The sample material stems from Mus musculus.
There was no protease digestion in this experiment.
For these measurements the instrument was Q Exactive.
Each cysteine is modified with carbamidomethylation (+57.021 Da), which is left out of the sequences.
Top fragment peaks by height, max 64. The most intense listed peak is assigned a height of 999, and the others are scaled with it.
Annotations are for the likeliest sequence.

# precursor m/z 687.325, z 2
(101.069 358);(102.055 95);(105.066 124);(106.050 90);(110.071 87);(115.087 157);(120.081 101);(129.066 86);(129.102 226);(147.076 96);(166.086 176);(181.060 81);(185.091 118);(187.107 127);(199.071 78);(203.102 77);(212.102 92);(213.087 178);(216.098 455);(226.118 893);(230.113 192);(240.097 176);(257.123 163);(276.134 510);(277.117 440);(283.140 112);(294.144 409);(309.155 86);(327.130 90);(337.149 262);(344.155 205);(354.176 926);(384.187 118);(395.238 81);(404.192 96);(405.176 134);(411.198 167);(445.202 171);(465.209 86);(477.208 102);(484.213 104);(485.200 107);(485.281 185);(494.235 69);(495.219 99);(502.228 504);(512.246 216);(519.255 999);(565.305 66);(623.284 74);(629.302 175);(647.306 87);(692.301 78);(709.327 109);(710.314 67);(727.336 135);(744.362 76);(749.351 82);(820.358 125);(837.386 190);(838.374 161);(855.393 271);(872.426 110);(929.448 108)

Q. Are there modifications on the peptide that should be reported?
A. Negative.

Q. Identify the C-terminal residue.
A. Residue: phenylalanine (F).

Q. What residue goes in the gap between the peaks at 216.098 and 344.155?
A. The peaks are 128.057 apart, matching glutamine (Q) with residue mass 128.059.

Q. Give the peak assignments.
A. 166.09 = y1 +F | 294.14 = y2 +Q | 519.26 = y4 +PQ | 872.43 = y7 +PQQ | 929.45 = y8 +G | 216.10 = b2 +SQ | 344.16 = b3 +Q | 445.20 = b4 +T | 502.23 = b5 +G | 727.34 = b7 +PQ | 855.39 = b8 +Q | 276.13 = y2-H2O | 277.12 = y2-NH3 | 404.19 = y3-H2O | 405.18 = y3-NH3 | 199.07 = b2-NH3 | 327.13 = b3-NH3 | 484.21 = b5-H2O | 485.20 = b5-NH3 | 709.33 = b7-H2O | 710.31 = b7-NH3 | 837.39 = b8-H2O | 838.37 = b8-NH3 | 212.10 = QT-H2O internal | 226.12 = PQ internal | 230.11 = QT internal | 257.12 = QQ internal | 283.14 = GPQ internal | 354.18 = PQQ internal | 384.19 = QTGP internal | 411.20 = GPQQ internal | 120.08 = immonium F

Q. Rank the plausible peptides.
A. SQQTGPQQPQQF
Confidence: confident

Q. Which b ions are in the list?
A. b2, b3, b4, b5, b7 and b8.

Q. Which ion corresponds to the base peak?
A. Ion y4 is the peak at m/z 519.255: the last 4 residues (PQQF), charge 1+.

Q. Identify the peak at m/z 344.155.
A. m/z 344.155 = b3; the first 3 residues (SQQ), charge 1+.